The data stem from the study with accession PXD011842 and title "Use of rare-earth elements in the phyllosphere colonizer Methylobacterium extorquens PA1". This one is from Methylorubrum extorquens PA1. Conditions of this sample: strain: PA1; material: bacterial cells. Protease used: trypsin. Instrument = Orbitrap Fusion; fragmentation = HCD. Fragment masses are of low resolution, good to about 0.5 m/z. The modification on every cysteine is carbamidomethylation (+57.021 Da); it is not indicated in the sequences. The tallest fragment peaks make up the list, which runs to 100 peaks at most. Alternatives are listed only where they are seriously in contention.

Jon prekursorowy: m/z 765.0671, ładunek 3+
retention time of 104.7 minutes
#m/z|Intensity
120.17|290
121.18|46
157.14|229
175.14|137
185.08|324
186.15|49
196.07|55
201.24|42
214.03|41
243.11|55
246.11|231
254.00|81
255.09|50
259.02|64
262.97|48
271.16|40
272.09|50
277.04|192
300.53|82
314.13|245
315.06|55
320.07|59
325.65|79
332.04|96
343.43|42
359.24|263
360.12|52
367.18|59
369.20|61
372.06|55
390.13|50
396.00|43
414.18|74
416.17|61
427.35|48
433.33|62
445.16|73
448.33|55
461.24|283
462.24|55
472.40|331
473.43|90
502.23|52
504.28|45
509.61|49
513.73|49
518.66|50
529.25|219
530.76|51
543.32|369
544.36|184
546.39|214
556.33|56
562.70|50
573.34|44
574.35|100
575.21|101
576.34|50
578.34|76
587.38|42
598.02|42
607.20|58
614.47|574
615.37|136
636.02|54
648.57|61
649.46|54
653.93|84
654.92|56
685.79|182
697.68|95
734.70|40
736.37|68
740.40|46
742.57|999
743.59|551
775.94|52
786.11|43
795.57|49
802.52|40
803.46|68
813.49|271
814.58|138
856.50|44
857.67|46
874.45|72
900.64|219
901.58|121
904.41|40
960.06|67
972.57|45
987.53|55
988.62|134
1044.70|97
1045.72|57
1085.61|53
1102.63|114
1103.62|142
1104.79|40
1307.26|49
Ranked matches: {"ALEFLN(deam)GGAIDFGSSAGAAALLAR": "90%"}
Molecular formula: C102H161N27O33 | Calculated monoisotopic mass: 2292.1750 Da | Explained intensity: 60% | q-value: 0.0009 | Observed mass: 2292.179 Da | Residues the ladder does not order: A1-L2, N6-A9, I10-D11, G13-S14, G17-A18
Peak identities: 120.17 -> immonium F; 157.14 -> a2 or y1-H2O; 175.14 -> y1; 185.08 -> b2; 246.11 -> y2; 314.13 -> b3; 359.24 -> y3; 360.12 -> y3 M+1; 461.24 -> b4; 462.24 -> b4 M+1; 472.40 -> y4; 473.43 -> y4 M+1; 543.32 -> y5; 546.39 -> a5; 556.33 -> b5-H2O; 574.35 -> b5; 614.47 -> y6; 615.37 -> y6 M+1; 653.93 -> b13++ or y14++; 697.68 -> b14++; 742.57 -> y8; 743.59 -> y8 M+1; 813.49 -> y9; 814.58 -> y9 M+1; 856.50 -> b9-H2O; 874.45 -> b9; 900.64 -> y10; 901.58 -> y10 M+1; 1044.70 -> y12; 1045.72 -> y12 M+1; 1102.63 -> b11